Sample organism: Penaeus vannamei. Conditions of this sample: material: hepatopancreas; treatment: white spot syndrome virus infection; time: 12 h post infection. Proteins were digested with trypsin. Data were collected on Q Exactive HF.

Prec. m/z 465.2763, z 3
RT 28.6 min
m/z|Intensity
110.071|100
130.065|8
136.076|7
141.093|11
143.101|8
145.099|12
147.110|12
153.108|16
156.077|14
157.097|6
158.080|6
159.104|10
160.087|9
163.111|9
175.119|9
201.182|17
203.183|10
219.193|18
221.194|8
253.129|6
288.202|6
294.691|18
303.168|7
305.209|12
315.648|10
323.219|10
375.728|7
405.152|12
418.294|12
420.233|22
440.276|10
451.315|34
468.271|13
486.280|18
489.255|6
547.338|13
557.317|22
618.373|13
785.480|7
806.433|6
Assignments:
* 451.32 = y1 +K[iTRAQ8plex]
* 294.69 = y2++ +H
* 418.29 = b1 +[iTRAQ8plex]-L
* 547.34 = b2 +E
* 618.37 = b3 +A
* 806.43 = b5 +MG
* 110.07 = H immonium
* 305.21 = tag ion
Top hit: [iTRAQ8plex]-LEAMGHK[iTRAQ8plex] (almost certain, 98%)
Calculated monoisotopic mass: 1392.8009 Da
Precursor error: +4.4 ppm
Explained intensity: 38%
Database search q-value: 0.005
Order not fixed by the main ion series: M4-G5